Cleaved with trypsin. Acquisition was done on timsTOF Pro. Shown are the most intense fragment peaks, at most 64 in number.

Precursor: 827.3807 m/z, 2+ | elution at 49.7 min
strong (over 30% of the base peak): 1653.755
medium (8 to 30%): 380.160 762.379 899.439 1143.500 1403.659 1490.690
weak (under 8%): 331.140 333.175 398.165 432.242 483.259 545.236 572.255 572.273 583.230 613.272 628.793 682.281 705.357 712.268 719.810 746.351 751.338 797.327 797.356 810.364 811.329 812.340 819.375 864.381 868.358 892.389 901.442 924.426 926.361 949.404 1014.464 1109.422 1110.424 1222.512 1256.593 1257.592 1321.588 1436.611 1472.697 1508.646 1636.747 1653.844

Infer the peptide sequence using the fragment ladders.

Precursor at m/z 827.3807 and 2+, hence neutral mass 1652.747 Da.

y ladder from the C-terminus, baseline water + proton = 19.018:
y? 333.175: +314.157 = perhaps K + W, or Q + W (order unknown)
y? 432.242: +99.067 = V
y? 705.357: +273.115 = perhaps C(+57.02) + L/I, or S + W (order unknown)
y? 762.379: +57.022 = G
y? 899.439: +137.060 = H
y? 1014.464: +115.025 = D
y? 1143.500: +129.036 = E
y? 1256.593: +113.093 = L/I
y? 1403.659: +147.066 = F
y? 1490.690: +87.031 = S
Last y -> MH+ (whole peptide): 163.06 = Y

Start at 1.007 (a proton) and follow the b series from the N-terminus:
b? 398.165: +397.158 = a stretch that the mass alone does not identify
b? 892.389: +494.224 = a stretch that the mass alone does not identify
b? 949.404: +57.015 = G
b? 1109.422: +160.018 = C(+57.02)
b? 1222.512: +113.090 = L/I
b? 1321.588: +99.076 = V
b? 1436.611: +115.023 = D
The gap from the last b ion to the whole peptide (MH+, less water) is 199.13, which corresponds to perhaps A + K (order unknown)

The steps fix YSFLEDHGC[+57.0215]LVD[199.13 Da], where a mass stands for residues that they leave open. Read L as L or I.

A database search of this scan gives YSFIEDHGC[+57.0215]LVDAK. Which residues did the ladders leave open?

AK accounts for the 199.13 gap (calc. 199.132).
Its calculated mass is 1652.750 Da, and the precursor gives 1652.747.

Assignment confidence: 99%
Identified fragments: {"333.175": "y3", "432.242": "y4", "705.357": "y6", "762.379": "y7", "899.439": "y8", "1014.464": "y9", "1143.500": "y10", "572.255": "y10^2", "1256.593": "y11", "628.793": "y11^2", "1403.659": "y12", "1490.690": "y13", "398.165": "b3", "892.389": "b7", "949.404": "b8", "1109.422": "b9", "1222.512": "b10", "1321.588": "b11", "1436.611": "b12", "1472.697": "y13-18", "380.160": "b3-18", "864.381": "a7", "1653.755": "parent", "331.140": "GC[+57.0215]L internal"}